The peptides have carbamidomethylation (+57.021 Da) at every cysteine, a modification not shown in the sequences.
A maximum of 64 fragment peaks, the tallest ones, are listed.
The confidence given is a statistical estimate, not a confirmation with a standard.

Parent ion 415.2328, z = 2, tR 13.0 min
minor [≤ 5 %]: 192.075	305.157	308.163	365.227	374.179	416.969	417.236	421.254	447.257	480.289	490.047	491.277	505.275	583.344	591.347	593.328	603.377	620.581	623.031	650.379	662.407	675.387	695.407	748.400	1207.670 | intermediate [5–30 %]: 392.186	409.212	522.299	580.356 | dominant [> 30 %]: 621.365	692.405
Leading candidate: HAVLSFR (prob. 99%)
Monoisotopic mass: 828.4606 Da; Error: -11.5 ppm; Cleavages seen: 4 of 6; Order not fixed by the main ion series: S5-R7
Identified fragments: 692.405 y6; 621.365 y5; 392.186 y3-NH3; 522.299 y4; 409.212 y3; 308.163 b3; 447.257 internal-VLSF; 305.157 y2-NH3; 675.387 y6-NH3; 505.275 y4-NH3; 421.254 b4

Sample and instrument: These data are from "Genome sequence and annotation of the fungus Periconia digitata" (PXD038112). Sample from Periconia digitata. Experimental condition: strain: Y3 (CNCM I-4278); material: mycelium. Protein cleavage by trypsin. Measured on timsTOF Pro.